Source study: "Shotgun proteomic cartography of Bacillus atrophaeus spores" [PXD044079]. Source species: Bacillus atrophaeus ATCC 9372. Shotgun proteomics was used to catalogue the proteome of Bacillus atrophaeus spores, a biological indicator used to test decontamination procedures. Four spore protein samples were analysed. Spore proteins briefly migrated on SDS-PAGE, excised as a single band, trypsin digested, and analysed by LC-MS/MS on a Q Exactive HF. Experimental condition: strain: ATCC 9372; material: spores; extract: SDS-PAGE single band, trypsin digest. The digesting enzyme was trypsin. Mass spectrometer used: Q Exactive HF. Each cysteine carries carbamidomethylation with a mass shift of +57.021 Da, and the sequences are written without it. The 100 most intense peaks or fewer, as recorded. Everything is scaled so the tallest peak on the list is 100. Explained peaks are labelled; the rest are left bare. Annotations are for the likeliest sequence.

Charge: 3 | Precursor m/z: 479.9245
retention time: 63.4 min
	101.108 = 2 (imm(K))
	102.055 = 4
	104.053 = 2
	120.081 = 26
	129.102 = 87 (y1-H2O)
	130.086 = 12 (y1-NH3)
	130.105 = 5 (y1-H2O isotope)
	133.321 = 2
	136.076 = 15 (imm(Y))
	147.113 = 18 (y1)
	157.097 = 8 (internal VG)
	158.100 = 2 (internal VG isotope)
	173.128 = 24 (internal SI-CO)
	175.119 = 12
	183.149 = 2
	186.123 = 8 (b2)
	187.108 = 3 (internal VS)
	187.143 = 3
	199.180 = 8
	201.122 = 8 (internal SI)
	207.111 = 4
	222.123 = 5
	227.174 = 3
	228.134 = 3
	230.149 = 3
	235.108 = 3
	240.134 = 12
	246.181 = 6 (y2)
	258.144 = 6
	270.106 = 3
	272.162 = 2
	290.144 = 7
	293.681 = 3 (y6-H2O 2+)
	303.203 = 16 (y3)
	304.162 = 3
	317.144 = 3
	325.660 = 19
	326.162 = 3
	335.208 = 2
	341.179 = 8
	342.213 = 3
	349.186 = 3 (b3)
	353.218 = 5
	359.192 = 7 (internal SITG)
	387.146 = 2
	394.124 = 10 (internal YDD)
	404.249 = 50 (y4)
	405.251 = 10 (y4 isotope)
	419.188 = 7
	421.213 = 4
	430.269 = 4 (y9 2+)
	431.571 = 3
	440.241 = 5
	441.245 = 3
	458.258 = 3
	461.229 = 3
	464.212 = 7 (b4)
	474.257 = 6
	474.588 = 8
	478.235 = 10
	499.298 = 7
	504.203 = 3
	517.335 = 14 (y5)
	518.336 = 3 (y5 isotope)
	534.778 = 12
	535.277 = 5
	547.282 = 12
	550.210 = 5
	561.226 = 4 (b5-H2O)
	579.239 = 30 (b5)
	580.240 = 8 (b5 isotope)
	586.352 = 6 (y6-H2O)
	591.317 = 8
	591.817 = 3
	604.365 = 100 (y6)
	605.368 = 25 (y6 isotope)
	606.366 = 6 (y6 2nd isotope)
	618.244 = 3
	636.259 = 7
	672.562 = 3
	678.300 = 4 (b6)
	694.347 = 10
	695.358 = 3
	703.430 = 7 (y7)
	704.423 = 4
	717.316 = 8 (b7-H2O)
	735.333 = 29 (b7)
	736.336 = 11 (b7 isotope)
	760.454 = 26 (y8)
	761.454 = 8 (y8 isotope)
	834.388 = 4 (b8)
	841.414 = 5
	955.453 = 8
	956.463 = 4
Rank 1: GKYDDVGVSITGVK (prob. 99%)
Chemical formula: C63H104N16O22 | Calculated mass: 1436.7511 Da | Backbone bonds with an ion: 12 of 13 | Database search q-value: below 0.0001 | Protein match: Glycine betaine ABC transporter glycine betaine-binding lipoprotein (BATR1942_20145, A0ABM5M467) | Measured neutral mass: 1436.752 Da | Residues the ladder does not order: G1-K2
Looks chimeric with: EKIINFFKEDR, charge 3, m/z 480.26; its peaks: 175.12 = y1 | 258.14 = b2 | 290.14 = y2 | 419.19 = y3 | 547.28 = y4 | 694.35 = y5 | 841.41 = y6